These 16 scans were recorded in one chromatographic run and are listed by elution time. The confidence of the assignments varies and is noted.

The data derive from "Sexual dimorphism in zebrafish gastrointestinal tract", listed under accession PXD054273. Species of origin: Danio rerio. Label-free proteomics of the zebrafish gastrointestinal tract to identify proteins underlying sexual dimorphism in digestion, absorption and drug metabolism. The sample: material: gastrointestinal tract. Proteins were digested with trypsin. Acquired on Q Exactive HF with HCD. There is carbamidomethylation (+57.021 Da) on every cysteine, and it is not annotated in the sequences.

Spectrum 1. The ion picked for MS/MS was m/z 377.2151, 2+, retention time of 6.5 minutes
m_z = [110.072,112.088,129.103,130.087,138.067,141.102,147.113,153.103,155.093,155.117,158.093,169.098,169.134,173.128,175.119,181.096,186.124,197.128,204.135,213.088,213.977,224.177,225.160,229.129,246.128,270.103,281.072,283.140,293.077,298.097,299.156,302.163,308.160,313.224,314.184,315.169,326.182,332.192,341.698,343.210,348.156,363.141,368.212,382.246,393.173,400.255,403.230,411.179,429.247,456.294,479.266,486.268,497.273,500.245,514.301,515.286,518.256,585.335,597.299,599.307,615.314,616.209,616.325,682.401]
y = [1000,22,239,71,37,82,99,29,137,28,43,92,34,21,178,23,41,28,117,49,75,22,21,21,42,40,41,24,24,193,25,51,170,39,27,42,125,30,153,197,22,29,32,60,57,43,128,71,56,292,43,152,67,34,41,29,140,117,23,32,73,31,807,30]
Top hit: APVGPGQK
Probability: 99%
Annotation:
y1-H2O+	129.103
y1-NH3+	130.087
a2+	141.102
y1+	147.113
b2+	169.098
y3-H2O+	314.184
y3-NH3+	315.169
y3+	332.192
y7++	341.698
parent-H2O++	368.212
y4+	429.247
b6+	479.266
y5+	486.268
y6+	585.335

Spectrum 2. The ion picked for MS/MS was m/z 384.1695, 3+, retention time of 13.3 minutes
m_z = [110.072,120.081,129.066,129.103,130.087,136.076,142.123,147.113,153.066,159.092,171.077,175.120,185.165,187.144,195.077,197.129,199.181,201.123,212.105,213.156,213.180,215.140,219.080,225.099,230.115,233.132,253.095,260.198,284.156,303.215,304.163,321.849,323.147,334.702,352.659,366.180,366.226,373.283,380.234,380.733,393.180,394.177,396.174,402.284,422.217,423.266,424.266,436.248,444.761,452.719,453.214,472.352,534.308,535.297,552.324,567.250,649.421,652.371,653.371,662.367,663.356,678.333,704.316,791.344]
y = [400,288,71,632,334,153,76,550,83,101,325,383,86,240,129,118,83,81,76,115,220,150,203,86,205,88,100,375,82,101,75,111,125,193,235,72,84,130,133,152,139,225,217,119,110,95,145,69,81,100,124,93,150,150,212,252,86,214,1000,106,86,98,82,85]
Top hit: DMISHNYDR
Probability: 99%
Annotation:
imm H	110.072
imm Y	136.076
y1+	175.120
a2+	219.080
y5++	352.659
y6++	396.174
y7++	452.719
y3+	453.214
y4+	567.250
y5+	704.316
y6+	791.344

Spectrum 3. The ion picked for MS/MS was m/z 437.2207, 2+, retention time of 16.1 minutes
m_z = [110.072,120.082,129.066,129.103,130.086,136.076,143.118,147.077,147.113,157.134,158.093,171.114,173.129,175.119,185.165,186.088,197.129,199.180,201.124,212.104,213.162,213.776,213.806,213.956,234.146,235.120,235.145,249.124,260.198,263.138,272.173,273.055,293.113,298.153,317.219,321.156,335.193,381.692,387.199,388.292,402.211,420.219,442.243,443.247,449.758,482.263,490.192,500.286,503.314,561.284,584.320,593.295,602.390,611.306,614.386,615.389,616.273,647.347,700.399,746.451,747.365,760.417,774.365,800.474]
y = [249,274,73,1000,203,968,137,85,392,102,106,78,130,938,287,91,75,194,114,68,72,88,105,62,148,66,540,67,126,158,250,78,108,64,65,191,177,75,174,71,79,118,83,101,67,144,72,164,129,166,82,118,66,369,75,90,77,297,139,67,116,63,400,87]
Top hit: VYEFTSK
Probability: 99%
Annotation:
imm F	120.082
y1-H2O+	129.103
y1-NH3+	130.086
imm Y	136.076
y1+	147.113
y2+	234.146
a2+	235.145
b2+	263.138
y3+	335.193
y4+	482.263
y5-H2O+	593.295
y5+	611.306
y6+	774.365

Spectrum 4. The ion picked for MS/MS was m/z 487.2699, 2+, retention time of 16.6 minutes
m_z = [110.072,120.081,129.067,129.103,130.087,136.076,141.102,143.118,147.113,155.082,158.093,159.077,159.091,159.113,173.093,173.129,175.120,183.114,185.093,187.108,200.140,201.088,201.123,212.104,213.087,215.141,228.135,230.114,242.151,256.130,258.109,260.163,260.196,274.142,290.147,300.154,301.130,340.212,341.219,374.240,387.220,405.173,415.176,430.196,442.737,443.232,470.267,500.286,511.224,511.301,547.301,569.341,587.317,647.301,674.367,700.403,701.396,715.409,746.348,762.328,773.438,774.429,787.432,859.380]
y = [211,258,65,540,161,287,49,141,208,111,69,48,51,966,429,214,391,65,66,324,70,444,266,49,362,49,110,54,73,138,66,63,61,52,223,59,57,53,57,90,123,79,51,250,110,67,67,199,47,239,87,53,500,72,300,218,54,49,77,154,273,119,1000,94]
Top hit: SVSISPVER
Probability: 99%
Annotation:
y1-NH3+	158.093
a2+	159.113
y1+	175.120
b2+	187.108
b3-H2O+	256.130
b3+	274.142
b4+	387.220
y4+	500.286
y5+	587.317
y6+	700.403
y7+	787.432

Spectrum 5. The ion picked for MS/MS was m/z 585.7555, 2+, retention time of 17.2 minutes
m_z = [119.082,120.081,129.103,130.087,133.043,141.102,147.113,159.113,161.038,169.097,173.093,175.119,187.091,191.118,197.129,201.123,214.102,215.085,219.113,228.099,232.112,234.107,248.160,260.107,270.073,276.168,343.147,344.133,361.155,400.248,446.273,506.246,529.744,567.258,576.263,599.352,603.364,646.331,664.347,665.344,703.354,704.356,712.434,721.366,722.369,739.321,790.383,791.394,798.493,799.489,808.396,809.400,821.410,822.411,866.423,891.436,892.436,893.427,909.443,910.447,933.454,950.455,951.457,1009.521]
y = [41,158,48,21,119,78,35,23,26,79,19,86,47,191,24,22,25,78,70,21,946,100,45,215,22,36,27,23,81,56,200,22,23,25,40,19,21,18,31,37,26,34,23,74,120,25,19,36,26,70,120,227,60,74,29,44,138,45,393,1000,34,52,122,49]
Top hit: TCGLCGNFNK
Probability: 55%
Annotation:
imm F	120.081
y1-H2O+	129.103
y1-NH3+	130.087
imm C(cam)	133.043
y1+	147.113
y6+	739.321
y8+	909.443

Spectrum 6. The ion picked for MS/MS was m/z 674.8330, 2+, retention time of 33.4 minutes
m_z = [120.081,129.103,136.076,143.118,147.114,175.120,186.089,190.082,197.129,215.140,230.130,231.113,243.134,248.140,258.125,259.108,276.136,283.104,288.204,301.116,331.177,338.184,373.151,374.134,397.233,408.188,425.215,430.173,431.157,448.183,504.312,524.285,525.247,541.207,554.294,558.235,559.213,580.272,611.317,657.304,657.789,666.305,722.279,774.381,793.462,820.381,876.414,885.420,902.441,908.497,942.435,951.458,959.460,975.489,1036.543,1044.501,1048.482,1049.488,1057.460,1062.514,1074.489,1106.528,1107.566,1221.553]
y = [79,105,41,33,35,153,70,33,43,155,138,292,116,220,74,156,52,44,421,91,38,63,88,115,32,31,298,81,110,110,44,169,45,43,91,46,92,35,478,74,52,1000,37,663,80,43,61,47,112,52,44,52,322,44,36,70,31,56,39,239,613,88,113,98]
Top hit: IEMVDWEGNKK
Probability: 90%
Annotation:
y1-H2O+	129.103
y1+	147.114
a2+	215.140
b2+	243.134
y7+	876.414
y8+	975.489
y9+	1106.528
Probably co-isolated: QFDGQYSVSYR (2+, m/z 675.31): y1+ 175.120, b2+ 276.136, y2+ 338.184, y3+ 425.215, b4+ 448.183, y4+ 524.285, y5+ 611.317, y6+ 774.381, y7+ 902.441, y8+ 959.460, y9+ 1074.489, y10+ 1221.553

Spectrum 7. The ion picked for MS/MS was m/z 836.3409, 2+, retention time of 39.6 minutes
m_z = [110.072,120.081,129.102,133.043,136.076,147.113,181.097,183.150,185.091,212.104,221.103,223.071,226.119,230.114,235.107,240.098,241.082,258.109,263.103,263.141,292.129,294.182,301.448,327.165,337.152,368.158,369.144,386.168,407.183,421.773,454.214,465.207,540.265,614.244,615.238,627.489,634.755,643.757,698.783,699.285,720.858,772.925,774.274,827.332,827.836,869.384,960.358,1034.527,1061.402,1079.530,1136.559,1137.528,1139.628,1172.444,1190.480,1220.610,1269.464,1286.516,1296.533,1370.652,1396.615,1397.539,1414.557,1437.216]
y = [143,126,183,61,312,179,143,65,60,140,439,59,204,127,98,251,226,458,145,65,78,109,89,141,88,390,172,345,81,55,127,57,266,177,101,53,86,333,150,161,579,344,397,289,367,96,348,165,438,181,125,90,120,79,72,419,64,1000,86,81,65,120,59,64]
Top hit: QEQPQTWCCCFK
Probability: 99%
Annotation:
imm F	120.081
y1-H2O+	129.102
imm C(cam)	133.043
y1+	147.113
int QP	226.119
a2+	230.114
b2-H2O+	240.098
b2-NH3+	241.082
b2+	258.109
y2+	294.182
int PQT	327.165
b3-H2O+	368.158
b3-NH3+	369.144
b3+	386.168
y3+	454.214
b4-H2O+	465.207
y4+	614.244
y9-H2O++	634.755
y9++	643.757
y10-H2O++	698.783
y10-H2O++ M+1	699.285
y5+	774.274
parent-H2O++	827.332
parent-H2O++ M+1	827.836
y6+	960.358
y7+	1061.402
y8-NH3+	1172.444
y9+	1286.516
y10-NH3+	1397.539

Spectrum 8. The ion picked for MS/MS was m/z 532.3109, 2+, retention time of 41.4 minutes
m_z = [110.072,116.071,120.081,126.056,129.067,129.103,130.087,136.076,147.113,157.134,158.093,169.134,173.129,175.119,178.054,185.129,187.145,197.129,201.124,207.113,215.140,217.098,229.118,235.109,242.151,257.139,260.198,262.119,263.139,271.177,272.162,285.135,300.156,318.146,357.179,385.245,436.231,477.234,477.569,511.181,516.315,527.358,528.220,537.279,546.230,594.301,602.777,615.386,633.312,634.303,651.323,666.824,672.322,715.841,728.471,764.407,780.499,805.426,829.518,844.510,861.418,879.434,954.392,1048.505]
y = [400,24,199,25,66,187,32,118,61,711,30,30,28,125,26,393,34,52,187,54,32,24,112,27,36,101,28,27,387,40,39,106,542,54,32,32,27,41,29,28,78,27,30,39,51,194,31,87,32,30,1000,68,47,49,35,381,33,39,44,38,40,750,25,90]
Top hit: FSTLVGAIQK
Probability: 90%
Annotation:
imm F	120.081
y1-H2O+	129.103
y1-NH3+	130.087
y1+	147.113
a2+	207.113
b2-H2O+	217.098
b2+	235.109
b3-H2O+	318.146
y5+	516.315
y6+	615.386
y7+	728.471
y8+	829.518

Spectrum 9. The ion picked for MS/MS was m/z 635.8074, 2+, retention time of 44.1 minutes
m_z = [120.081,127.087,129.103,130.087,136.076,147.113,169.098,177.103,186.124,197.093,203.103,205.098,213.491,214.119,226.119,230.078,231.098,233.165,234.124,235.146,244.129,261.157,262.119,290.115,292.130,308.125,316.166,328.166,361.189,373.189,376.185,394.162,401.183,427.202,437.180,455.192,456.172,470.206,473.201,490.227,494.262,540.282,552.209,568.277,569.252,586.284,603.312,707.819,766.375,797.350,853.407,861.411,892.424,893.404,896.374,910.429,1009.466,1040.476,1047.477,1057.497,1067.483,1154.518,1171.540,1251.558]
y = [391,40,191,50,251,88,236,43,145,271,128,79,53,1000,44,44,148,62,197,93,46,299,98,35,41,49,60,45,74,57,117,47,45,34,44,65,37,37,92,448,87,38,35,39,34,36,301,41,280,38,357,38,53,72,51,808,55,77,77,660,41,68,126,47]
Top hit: VNFGSYINDNK
Probability: 99%
Annotation:
imm F	120.081
y1-H2O+	129.103
y1-NH3+	130.087
imm Y	136.076
y1+	147.113
int FG-CO	177.103
a2+	186.124
b2-NH3+	197.093
int FG	205.098
b2+	214.119
int ND	230.078
int NF-CO	234.124
y2-NH3+	244.129
y2+	261.157
int NF	262.119
int GSY-H2O	290.115
int FGS	292.130
int GSY	308.125
b3+	361.189
y3+	376.185
b4-NH3+	401.183
int FGSY	455.192
y4-NH3+	473.201
y4+	490.227
y5-NH3+	586.284
y5+	603.312
y6+	766.375
y7+	853.407
y8-H2O+	892.424
y8-NH3+	893.404
y8+	910.429
y9-NH3+	1040.476
y9+	1057.497
y10-NH3+	1154.518
y10+	1171.540

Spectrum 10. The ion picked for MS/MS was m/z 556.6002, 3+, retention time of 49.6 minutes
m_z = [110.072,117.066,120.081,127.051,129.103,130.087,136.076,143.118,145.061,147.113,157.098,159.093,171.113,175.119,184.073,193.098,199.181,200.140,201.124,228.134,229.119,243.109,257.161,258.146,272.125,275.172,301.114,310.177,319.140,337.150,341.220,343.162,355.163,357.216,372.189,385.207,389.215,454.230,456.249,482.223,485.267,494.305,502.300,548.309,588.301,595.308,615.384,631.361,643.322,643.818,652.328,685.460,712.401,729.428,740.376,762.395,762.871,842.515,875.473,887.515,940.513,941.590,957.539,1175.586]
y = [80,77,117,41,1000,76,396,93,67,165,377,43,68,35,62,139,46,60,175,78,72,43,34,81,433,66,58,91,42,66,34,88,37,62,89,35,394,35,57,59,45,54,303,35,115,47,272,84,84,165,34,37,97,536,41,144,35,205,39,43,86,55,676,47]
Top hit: GSGYQGDQIMHALYK
Probability: 99%
Annotation:
imm H	110.072
a2+	117.066
b2-H2O+	127.051
y1-H2O+	129.103
y1-NH3+	130.087
imm Y	136.076
b2+	145.061
y1+	147.113
b3-H2O+	184.073
int QGD	301.114
y2+	310.177
y4+	494.305
y10++	588.301
y5+	631.361
y11-H2O++	643.322
y11-NH3++	643.818
y11++	652.328
y6+	762.395
y7+	875.473
y10+	1175.586

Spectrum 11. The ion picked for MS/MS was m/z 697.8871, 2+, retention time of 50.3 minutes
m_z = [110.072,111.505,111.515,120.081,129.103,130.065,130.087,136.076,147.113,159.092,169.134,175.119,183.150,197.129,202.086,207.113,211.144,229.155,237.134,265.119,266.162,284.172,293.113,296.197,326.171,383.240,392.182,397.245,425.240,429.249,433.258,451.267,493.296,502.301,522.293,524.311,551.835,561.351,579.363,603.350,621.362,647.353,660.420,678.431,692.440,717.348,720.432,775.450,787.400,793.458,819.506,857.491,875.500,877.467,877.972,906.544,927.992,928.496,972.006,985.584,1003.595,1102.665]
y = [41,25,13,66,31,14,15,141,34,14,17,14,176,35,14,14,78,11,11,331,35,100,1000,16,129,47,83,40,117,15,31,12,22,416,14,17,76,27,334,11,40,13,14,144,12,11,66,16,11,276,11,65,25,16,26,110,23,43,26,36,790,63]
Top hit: YEVPIDVPVVHK
Probability: 99%
Annotation:
imm H	110.072
y1-H2O+	129.103
y1-NH3+	130.087
imm Y	136.076
y1+	147.113
int VP-CO	169.134
int PI-CO	183.150
int VP	197.129
int PI	211.144
int VH	237.134
a2+	265.119
y2-H2O+	266.162
y2+	284.172
b2+	293.113
int VPV	296.197
int EVP	326.171
y3+	383.240
b3+	392.182
int VPID	425.240
int PVVH	433.258
y9-H2O++	493.296
y9++	502.301
int PIDVP	522.293
y10++	551.835
y5+	579.363
int PIDVPV	621.362
y6+	678.431
b6+	717.348
y7-H2O+	775.450
y7+	793.458
y8+	906.544
y9-H2O+	985.584
y9+	1003.595
y10+	1102.665

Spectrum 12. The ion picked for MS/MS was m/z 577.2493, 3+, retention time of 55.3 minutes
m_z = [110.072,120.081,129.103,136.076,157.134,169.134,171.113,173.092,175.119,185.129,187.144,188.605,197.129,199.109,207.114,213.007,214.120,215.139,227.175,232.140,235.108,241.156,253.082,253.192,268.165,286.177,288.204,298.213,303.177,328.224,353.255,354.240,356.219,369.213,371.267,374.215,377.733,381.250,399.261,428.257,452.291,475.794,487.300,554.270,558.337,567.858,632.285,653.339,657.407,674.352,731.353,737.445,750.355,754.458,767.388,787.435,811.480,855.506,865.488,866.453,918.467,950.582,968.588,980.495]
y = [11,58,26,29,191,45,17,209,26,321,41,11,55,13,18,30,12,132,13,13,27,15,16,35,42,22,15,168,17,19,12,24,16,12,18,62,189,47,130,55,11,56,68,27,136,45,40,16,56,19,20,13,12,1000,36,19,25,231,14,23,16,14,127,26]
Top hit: QCEESFAFVCEAPR
Probability: 60%
Annotation:
imm F	120.081
y1+	175.119
y5+	632.285
y6+	731.353

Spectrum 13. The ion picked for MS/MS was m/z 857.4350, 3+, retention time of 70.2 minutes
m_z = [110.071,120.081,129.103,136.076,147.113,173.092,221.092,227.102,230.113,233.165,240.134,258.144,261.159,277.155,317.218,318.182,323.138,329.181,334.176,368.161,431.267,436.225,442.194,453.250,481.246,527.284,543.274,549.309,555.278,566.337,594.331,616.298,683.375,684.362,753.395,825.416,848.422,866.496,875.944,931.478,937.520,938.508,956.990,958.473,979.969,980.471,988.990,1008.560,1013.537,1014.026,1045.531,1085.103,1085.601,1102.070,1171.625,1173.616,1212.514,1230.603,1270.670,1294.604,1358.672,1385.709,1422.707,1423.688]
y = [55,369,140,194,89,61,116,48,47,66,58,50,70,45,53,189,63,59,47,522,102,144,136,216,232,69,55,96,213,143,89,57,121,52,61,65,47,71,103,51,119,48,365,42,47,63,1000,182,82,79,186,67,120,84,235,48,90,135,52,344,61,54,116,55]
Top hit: YGFLLPESQIKPTCEETM[Oxidation]LAVK
Probability: 90%
Annotation:
imm F	120.081
y1-H2O+	129.103
imm Y	136.076
y1+	147.113
b2+	221.092
int PE	227.102
int FL-CO	233.165
int FL	261.159
y3+	317.218
int GFL	318.182
b3+	368.161
int GFLL	431.267
int PESQ	442.194
a4+	453.250
b4+	481.246
int PESQI	555.278
a5+	566.337
b5+	594.331
int PESQIK	683.375
y15++	875.944
y17-CH4SO++	956.990
y17-NH3++	980.471
y17++	988.990
y18-CH4SO++	1013.537
y18++	1045.531
y19++	1102.070
y11-CH4SO+	1230.603
y11+	1294.604
y12+	1422.707
Probably co-isolated: GSLADVYAALQQNVHK (2+, m/z 857.45): b3+ 258.144, b4+ 329.181, b6+ 543.274, b9+ 848.422, y8+ 937.520, y9+ 1008.560, y10+ 1171.625

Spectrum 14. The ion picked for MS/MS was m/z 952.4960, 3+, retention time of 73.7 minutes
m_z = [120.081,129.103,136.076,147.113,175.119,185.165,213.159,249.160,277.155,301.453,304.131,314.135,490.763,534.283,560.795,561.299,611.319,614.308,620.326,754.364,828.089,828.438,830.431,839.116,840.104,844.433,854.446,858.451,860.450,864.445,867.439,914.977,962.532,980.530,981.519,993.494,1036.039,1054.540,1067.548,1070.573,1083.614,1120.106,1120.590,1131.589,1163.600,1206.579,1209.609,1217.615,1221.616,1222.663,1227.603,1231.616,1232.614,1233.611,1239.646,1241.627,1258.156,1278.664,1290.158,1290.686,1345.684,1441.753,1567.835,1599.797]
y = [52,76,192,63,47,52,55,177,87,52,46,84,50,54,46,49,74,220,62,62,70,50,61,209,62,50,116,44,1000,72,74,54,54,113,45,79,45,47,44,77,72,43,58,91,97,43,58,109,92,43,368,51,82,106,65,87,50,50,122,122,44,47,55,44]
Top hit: YLPPATQVCLISATLPHEILEM[Oxidation]TNK
Probability: 90%
Annotation:
y1-H2O+	129.103
imm Y	136.076
y1+	147.113
a2+	249.160
b2+	277.155
y10++	614.308
b7-NH3+	754.364
y22+++	828.089
y23+++	860.450
y7+	864.445
y8+	993.494
y10-CH4SO+	1163.600
y10-H2O+	1209.609
y10+	1227.603
y22-H2O++	1232.614
b11-NH3+	1239.646
y22++	1241.627
y23++	1290.158
y12+	1441.753
y14+	1599.797

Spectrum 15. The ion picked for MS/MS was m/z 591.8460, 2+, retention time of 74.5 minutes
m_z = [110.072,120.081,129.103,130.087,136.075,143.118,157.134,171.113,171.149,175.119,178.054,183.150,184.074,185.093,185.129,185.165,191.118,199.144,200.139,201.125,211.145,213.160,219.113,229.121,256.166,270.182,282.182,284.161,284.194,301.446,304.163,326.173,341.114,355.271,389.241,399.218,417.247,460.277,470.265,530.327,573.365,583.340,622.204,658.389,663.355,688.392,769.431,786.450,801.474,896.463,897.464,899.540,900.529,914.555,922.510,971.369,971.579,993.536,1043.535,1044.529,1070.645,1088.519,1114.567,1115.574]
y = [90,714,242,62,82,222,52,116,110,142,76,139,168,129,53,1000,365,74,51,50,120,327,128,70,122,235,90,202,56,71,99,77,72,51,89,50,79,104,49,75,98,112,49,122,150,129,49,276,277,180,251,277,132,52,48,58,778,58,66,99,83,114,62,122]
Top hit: [Acetyl]-AAVLQQILER
Probability: 99%
Annotation:
y1+	175.119
b2+	185.093
a3+	256.166
b3+	284.161
y2+	304.163
y3+	417.247
y4+	530.327
parent-NH3++	583.340
y5+	658.389
y6+	786.450
y7+	899.540
Probably co-isolated: LVGLLDLALEK (2+, m/z 592.37): b2+ 213.160, b3+ 270.182, y3+ 389.241, y4+ 460.277, y5+ 573.365, y6+ 688.392, y7+ 801.474, y8+ 914.555, y9+ 971.579, y10+ 1070.645

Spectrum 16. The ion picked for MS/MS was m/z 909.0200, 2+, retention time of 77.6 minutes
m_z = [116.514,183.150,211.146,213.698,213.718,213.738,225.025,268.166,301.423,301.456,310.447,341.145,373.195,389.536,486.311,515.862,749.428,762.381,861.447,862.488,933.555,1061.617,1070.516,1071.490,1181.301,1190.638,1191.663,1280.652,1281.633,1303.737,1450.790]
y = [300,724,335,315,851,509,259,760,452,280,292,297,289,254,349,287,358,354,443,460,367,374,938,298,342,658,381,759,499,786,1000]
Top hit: GPLVFLEQALINYALR
Probability: 90%
Annotation:
b3+	268.166
y6+	749.428
y8+	933.555
y9+	1061.617
y10+	1190.638
y11+	1303.737
y12+	1450.790